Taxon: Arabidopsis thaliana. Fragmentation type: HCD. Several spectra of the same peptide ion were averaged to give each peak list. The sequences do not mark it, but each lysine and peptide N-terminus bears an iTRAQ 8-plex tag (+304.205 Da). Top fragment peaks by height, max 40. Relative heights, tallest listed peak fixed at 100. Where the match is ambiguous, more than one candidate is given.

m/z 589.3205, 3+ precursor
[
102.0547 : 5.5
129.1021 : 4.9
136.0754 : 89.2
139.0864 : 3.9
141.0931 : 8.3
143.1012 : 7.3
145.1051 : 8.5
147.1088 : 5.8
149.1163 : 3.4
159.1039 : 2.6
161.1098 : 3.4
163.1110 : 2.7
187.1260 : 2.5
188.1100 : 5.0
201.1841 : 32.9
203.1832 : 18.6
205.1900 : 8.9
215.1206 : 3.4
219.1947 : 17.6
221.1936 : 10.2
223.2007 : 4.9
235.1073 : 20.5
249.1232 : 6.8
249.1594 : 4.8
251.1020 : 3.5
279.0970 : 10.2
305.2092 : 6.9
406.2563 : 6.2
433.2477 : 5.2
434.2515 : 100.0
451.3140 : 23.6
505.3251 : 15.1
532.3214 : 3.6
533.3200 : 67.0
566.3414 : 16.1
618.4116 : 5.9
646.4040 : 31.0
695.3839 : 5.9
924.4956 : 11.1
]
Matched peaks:
imm E	102.05
imm Y	136.08
int YD-CO	251.10
int YD	279.10
whole tag	305.21
a1	406.26
b1	434.25
y1	451.31
a2	505.33
b2	533.32
y2	566.34
a3	618.41
b3	646.40
y3	695.38
b5	924.50
What it could be:
#1 EVLYDFEDK, probability 99%
Modifications: only the fixed ones
Cleavages seen: 7 of 8
Protein: Serine hydroxymethyltransferase 1, mitochondrial (SHM1, Q9SZJ5)
Location: 311-319
Taxon: Arabidopsis thaliana